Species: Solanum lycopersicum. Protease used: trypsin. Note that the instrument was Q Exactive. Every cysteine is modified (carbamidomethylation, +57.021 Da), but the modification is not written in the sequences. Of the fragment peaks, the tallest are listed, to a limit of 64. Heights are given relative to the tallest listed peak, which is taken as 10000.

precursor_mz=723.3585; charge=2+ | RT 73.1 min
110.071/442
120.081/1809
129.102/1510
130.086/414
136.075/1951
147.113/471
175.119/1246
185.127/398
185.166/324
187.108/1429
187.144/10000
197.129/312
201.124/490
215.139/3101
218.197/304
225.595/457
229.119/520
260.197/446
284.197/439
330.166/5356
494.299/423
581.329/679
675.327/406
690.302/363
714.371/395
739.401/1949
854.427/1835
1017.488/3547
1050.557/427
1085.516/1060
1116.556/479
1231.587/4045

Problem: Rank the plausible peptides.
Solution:
1. TLDVYDGTSSFLK	0.99

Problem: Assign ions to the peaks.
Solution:
y_1: 147.113
y_2: 260.197
y_4: 494.299
y_5: 581.329
y_7: 739.401
y_8: 854.427
y_9: 1017.488
y_10: 1116.556
y_11: 1231.587
b_2: 215.139
b_3: 330.166
y_1-H2O: 129.102
y_1-NH3: 130.086
b_2-H2O: 197.129
a_2: 187.144
internal-LD-CO: 201.124
internal-LD: 229.119
imm(F): 120.081
imm(Y): 136.075

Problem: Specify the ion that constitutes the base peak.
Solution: That's a_2 at m/z 187.144, in other words the first 2 residues (TL), charge 1+, minus CO.

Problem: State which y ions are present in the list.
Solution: y1, y2, y4, y5, y7, y8, y9, y10 and y11.

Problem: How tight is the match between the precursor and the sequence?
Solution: Taking 723.3616 as the calculated m/z, the error equals -4.2 ppm.